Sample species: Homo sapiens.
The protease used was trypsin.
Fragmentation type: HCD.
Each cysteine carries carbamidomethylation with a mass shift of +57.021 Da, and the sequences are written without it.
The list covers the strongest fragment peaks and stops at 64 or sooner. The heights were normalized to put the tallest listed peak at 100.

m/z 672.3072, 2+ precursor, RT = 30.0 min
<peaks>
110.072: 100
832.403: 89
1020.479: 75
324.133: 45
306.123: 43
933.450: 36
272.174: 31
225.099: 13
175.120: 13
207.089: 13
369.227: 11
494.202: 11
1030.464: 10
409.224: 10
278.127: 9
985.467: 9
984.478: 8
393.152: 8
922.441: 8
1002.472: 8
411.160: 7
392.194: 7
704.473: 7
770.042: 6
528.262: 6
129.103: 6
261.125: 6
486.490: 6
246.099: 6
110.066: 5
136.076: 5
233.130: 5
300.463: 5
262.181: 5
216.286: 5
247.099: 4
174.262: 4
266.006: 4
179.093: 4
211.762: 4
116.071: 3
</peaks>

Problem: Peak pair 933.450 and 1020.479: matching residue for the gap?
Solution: The observed gap, 87.029, agrees with the residue mass of serine (S), 87.032.

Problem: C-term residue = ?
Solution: Arginine, written R.

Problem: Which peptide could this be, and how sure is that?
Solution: DAHSTPYYYAR (99%)

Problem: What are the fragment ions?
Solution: 110.072 (H immonium); 136.076 (Y immonium); 175.120 (y1); 207.089 (internal HS-H2O); 225.099 (internal HS); 233.130 (internal PY-CO); 261.125 (internal PY); 306.123 (b3-H2O); 324.133 (b3); 392.194 (y3-NH3); 393.152 (b4-H2O); 409.224 (y3); 411.160 (b4); 494.202 (b5-H2O); 832.403 (y6); 933.450 (y7); 1002.472 (y8-H2O); 1020.479 (y8)

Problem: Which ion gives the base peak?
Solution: The peak at m/z 110.072 belongs to H immonium, i.e. the immonium ion of histidine.

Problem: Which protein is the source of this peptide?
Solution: Gamma-tubulin complex component 3 (TUBGCP3, Q96CW5), residues 125 to 135.

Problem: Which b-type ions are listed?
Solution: b3 and b4.

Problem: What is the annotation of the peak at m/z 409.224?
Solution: Ion: y3. m/z: 409.224. Corresponds to the last 3 residues (YAR), charge 1+.